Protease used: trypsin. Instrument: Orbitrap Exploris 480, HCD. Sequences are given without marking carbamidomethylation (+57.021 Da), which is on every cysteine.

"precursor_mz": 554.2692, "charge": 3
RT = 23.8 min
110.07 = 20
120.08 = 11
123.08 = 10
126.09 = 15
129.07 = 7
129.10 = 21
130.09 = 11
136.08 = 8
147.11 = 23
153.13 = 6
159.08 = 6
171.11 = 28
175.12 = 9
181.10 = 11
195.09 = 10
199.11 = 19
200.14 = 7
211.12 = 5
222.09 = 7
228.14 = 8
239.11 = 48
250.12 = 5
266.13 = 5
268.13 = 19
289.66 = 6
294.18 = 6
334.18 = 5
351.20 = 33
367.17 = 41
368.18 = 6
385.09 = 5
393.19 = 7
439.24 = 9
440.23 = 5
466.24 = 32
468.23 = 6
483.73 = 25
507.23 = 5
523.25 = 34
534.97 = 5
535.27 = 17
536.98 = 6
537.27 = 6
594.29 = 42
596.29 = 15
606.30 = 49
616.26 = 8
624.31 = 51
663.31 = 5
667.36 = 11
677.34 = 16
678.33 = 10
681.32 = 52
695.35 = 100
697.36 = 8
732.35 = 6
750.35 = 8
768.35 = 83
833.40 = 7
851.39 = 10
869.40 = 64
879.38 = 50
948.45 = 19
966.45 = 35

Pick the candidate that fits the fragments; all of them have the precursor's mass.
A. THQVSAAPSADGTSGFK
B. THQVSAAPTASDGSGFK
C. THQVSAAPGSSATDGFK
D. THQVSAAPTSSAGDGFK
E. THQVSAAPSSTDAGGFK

D, THQVSAAPTSSAGDGFK.

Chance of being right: 0.99
Matched peaks: {"imm(H)": 110.07, "imm(F)": 120.08, "internal AG": 129.07, "y1-H2O+": 129.10, "y1-NH3+": 130.09, "y1+": 147.11, "internal SA": 159.08, "internal PT-CO": 171.11, "internal PT-H2O": 181.10, "internal PT": 199.11, "internal QV-CO": 200.14, "a2+": 211.12, "internal QV": 228.14, "b2+": 239.11, "internal HQ": 266.13, "b5-H2O++": 268.13, "y2+": 294.18, "y3-NH3+": 334.18, "y3+": 351.20, "b3+": 367.17, "b4+": 466.24, "y10++": 483.73, "y5+": 523.25, "b5-H2O+": 535.27, "y6+": 594.29, "b6-H2O+": 606.30, "b6+": 624.31, "y7-H2O+": 663.31, "a7+": 667.36, "b7-H2O+": 677.34, "y7+": 681.32, "b7+": 695.35, "y8-H2O+": 750.35, "y8+": 768.35, "y9-H2O+": 851.39, "y9+": 869.40, "y10-H2O+": 948.45, "y10+": 966.45}